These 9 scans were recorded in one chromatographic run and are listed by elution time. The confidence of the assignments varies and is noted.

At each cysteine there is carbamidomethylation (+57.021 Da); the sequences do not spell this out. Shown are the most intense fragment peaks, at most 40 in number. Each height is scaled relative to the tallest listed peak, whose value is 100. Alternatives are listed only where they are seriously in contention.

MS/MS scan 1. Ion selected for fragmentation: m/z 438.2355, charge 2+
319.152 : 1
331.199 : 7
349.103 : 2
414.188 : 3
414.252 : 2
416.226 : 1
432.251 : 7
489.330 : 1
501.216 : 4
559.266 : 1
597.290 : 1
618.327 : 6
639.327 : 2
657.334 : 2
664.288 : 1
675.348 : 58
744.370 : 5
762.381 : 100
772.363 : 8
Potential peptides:
* LSGWTSPK (firm, 99%)
Identified fragments: 331.20 [y(3)], 432.25 [y(4)], 618.33 [y(5)], 657.33 [y(6)-H2O], 675.35 [y(6)], 744.37 [y(7)-H2O], 762.38 [y(7)]

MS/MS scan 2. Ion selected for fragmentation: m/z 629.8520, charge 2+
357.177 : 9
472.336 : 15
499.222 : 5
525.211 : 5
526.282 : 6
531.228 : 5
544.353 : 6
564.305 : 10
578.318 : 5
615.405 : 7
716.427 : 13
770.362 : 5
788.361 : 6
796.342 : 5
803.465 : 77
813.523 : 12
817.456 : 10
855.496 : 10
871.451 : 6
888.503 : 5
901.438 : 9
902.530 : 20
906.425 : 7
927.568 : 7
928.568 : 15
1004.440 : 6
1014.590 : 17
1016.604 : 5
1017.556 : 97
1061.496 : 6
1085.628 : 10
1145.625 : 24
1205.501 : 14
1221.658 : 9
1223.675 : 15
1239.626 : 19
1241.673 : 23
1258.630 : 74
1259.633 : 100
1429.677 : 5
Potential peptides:
* LQDVSTAGVVAAK (firm, 99%)
Identified fragments: 357.18 [b(3)], 544.35 [y(6)], 564.31 [y(12)-H2O²⁺], 716.43 [y(8)], 803.47 [y(9)], 871.45 [b(9)], 902.53 [y(10)], 1017.56 [y(11)], 1145.63 [y(12)]

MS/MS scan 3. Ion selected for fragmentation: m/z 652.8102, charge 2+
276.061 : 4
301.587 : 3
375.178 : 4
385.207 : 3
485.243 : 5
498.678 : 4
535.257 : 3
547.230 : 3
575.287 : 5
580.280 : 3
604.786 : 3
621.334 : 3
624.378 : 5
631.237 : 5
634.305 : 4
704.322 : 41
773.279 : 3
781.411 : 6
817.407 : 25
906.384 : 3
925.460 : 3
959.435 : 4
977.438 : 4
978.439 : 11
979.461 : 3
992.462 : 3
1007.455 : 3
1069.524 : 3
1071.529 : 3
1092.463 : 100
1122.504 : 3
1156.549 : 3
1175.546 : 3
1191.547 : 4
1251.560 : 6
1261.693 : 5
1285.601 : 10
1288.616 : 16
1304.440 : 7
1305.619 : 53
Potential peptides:
* LVDCIEEAAER (firm, 99%)
Identified fragments: 704.32 [y(6)], 817.41 [y(7)], 959.44 [y(8)-H2O], 977.44 [y(8)], 1092.46 [y(9)]

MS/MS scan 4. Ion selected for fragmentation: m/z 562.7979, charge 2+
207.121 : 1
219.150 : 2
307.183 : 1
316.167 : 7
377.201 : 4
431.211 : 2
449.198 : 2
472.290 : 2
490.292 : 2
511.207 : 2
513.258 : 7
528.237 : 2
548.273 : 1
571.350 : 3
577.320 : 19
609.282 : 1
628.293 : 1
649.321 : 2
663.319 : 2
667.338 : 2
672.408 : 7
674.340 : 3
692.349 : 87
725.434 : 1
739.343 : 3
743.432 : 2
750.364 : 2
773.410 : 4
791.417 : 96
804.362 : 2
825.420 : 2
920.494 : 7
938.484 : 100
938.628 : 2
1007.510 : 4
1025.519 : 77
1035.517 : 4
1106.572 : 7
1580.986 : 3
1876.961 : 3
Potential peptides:
* VSFVDSITEK (firm, 99%)
Identified fragments: 316.17 [b(3)-H2O], 377.20 [y(3)], 490.29 [y(4)], 513.26 [y(9)²⁺], 548.27 [b(5)], 577.32 [y(5)], 674.34 [y(6)-H2O], 692.35 [y(6)], 773.41 [y(7)-H2O], 791.42 [y(7)], 938.48 [y(8)], 1007.51 [y(9)-H2O], 1025.52 [y(9)]

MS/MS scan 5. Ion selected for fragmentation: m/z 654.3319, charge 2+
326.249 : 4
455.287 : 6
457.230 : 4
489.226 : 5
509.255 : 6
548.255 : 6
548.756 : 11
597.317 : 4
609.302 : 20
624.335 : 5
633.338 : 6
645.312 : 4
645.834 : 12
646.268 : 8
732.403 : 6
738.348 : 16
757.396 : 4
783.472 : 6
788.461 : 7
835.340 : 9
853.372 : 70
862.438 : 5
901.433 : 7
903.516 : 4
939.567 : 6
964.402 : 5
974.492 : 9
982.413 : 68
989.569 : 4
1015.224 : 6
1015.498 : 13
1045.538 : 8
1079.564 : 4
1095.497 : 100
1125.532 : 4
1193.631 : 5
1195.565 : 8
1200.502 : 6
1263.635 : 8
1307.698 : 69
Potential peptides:
* LVLEDETFADR (fair, 70%)
* IVLEDETFADR (speculative, 30%)
The I/L forms fit the peaks equally well.
Identified fragments, taking the likeliest candidate: 326.25 [b(3)], 455.29 [b(4)], 457.23 [int VLED], 548.26 [y(9)²⁺], 609.30 [y(5)], 738.35 [y(6)], 853.37 [y(7)], 964.40 [y(8)-H2O], 982.41 [y(8)], 1095.50 [y(9)]

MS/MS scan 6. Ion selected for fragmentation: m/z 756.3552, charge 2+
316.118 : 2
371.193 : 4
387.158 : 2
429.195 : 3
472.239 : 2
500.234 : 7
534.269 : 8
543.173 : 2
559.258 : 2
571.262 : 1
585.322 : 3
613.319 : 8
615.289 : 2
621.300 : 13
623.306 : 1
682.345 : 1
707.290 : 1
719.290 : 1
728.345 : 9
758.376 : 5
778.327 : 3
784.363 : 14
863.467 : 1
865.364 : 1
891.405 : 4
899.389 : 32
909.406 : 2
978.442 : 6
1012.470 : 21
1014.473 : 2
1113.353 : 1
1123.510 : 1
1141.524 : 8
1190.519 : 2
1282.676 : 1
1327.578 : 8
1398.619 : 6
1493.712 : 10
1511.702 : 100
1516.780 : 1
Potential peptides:
* LAGEEIDYSPDFR (firm, 99%)
Identified fragments: 371.19 [b(4)], 429.20 [int GEEI], 472.24 [a(5)], 500.23 [b(5)], 534.27 [y(4)], 571.26 [y(9)²⁺], 585.32 [a(6)], 613.32 [b(6)], 621.30 [y(5)], 728.35 [b(7)], 784.36 [y(6)], 891.41 [b(8)], 899.39 [y(7)], 978.44 [b(9)], 1012.47 [y(8)], 1123.51 [y(9)-H2O], 1141.52 [y(9)], 1190.52 [b(11)], 1327.58 [y(11)], 1398.62 [y(12)], 1511.70 [parent]

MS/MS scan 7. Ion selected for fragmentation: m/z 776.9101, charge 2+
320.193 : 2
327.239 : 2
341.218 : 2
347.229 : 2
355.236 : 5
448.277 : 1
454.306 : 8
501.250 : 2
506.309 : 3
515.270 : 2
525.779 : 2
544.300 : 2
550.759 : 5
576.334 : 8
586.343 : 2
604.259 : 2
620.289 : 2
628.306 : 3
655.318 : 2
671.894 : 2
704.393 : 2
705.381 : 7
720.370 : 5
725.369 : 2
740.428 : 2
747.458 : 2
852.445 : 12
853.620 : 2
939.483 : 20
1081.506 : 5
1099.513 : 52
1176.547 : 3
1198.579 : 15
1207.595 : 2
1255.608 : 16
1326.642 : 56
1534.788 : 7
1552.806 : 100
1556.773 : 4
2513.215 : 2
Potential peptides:
* LIAGVCSFEAGTVTK (firm, 99%)
Identified fragments: 327.24 [a(4)], 341.22 [int IAGV], 347.23 [y(3)], 355.24 [b(4)], 448.28 [y(4)], 454.31 [b(5)], 576.33 [y(6)], 628.31 [y(12)²⁺], 655.32 [y(13)-NH3²⁺], 705.38 [y(7)], 720.37 [y(14)²⁺], 852.45 [y(8)], 939.48 [y(9)], 1081.51 [y(10)-H2O], 1099.51 [y(10)], 1198.58 [y(11)], 1255.61 [y(12)], 1326.64 [y(13)], 1552.81 [parent]

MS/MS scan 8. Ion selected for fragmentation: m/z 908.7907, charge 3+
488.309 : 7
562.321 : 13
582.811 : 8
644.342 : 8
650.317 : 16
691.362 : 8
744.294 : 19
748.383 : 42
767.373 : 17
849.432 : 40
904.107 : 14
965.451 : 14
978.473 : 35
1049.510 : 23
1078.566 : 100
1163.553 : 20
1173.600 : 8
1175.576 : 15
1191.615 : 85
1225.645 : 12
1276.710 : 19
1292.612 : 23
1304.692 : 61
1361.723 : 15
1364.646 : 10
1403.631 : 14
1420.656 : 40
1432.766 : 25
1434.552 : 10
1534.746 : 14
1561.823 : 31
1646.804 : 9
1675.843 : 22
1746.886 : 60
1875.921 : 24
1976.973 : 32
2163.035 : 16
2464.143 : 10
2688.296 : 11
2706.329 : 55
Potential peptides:
* GHLDNISNNLLIGAENAETGETNSIK (firm, 99%)
Identified fragments: 562.32 [y(5)], 644.34 [b(12)-NH3²⁺], 691.36 [y(6)], 748.38 [y(7)], 767.37 [y(15)²⁺], 849.43 [y(8)], 965.45 [b(9)], 978.47 [y(9)], 1049.51 [y(10)], 1163.55 [y(11)], 1173.60 [b(11)-H2O], 1191.62 [b(11)], 1276.71 [a(12)], 1292.61 [y(12)], 1304.69 [b(12)], 1361.72 [b(13)], 1403.63 [y(14)-NH3], 1420.66 [y(14)], 1432.77 [b(14)], 1675.84 [b(16)], 1746.89 [b(17)], 1875.92 [b(18)], 1976.97 [b(19)], 2163.04 [b(21)]

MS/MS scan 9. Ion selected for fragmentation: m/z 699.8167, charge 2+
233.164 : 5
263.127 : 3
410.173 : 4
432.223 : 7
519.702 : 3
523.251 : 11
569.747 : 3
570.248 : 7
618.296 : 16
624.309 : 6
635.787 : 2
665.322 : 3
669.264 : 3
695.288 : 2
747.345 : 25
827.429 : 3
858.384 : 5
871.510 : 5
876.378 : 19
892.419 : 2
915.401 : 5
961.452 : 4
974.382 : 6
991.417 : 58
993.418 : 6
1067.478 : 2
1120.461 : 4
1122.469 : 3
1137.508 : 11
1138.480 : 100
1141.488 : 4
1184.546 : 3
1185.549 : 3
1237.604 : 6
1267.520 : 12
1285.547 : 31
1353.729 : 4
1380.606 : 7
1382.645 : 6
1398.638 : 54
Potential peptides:
* IFFDEEWEQR (firm, 99%)
Identified fragments: 233.16 [a(2)], 410.17 [int FFD], 432.22 [y(3)], 523.25 [b(4)], 569.75 [y(8)²⁺], 618.30 [y(4)], 747.35 [y(5)], 858.38 [y(6)-H2O], 876.38 [y(6)], 974.38 [y(7)-NH3], 991.42 [y(7)], 1120.46 [y(8)-H2O], 1138.48 [y(8)], 1267.52 [y(9)-H2O], 1285.55 [y(9)], 1398.64 [parent]

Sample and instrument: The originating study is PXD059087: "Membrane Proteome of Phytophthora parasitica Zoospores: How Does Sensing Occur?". Sample origin: Phytophthora nicotianae. Recorded for this sample: material: zoospore cell body membrane fraction; time: zoospore stage; medium: V8 liquid medium, then 2% water agar for 7 days, zoospores released in water; extract: membrane-enriched (Mem-PER), SDS-PAGE gel band in-gel tryptic digest. Cleavage enzyme: trypsin. The mass spectrometer was timsTOF Pro.